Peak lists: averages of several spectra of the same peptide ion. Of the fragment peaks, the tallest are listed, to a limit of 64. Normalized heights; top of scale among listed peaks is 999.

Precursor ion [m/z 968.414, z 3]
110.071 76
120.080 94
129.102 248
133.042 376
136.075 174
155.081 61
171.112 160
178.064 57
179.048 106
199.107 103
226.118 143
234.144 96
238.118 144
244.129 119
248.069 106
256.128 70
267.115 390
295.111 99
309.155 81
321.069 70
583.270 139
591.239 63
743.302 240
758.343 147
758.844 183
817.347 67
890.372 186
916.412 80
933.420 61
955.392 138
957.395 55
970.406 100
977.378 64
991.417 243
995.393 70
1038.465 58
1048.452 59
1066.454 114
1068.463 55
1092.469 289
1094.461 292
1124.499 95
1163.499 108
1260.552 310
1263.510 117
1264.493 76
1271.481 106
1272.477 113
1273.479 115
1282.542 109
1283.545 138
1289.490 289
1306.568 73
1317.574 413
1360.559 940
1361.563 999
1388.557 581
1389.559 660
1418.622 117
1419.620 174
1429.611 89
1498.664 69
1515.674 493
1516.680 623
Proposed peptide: MYC(cam)C(cam)ALRSC(cam)SVPTGPATTFC(cam)SFDKS
Chance of being right: 0.99
Intensity explained: 75% | Source protein: Keratin-associated protein 3-1 (KRTAP3-1, Q9BYR8) | Species: Homo sapiens | Residues whose order the peaks leave open: M1-Y2, C3-R7, S8-S10, S21-D23, K24-S25
Peak annotations: a11 iso1 = 1361.56, a11 = 1360.56, b11 iso1 = 1389.56, y14 iso1 = 1516.68, b11 = 1388.56, y14 = 1515.67, y12 = 1317.57, a2 = 267.12, immonium C(cam) = 133.04, y11 = 1260.55, y9 = 1092.47, b10 = 1289.49, y8 = 991.42, y6 = 743.30, y7 = 890.37, y14++ iso1 = 758.84, y13 iso1 = 1419.62, immonium Y = 136.08, y14++ = 758.34, int. PTG-H2O = 238.12, int. GPA = 226.12, y5 = 583.27, b7 = 955.39, y13 = 1418.62, b10-H2O iso2 = 1273.48, b10-H2O iso1 = 1272.48, y10 = 1163.50, b10-H2O = 1271.48, b2 = 295.11, y2 = 234.14, immonium F = 120.08, int. PTG = 256.13

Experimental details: Origin (species): Homo sapiens. The fragments were produced by HCD.